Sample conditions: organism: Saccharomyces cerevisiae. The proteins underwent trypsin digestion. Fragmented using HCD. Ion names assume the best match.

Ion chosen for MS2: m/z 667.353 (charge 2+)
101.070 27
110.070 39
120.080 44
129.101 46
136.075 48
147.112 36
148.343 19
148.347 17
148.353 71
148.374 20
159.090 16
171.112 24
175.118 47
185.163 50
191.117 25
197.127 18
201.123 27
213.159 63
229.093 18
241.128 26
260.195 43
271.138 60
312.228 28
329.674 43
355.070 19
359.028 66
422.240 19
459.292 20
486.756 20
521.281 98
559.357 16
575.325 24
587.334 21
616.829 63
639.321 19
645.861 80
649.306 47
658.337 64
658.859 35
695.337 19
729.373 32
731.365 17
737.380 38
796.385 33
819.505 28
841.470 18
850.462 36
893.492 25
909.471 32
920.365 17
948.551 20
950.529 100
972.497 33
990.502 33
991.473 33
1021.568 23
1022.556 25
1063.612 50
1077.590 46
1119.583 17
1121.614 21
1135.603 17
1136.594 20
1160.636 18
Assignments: 120.080: immonium F; 129.101: y(1)-H2O; 147.112: y(1); 171.112: a(2); 260.195: y(2); 616.829: y(11)++; 658.337: parent-H2O++; 737.380: y(6); 850.462: y(7); 1135.603: y(10)
Peptide: TPN[+0.9840]GLIFTNDLK 0.75
Measured neutral mass: 1332.691 Da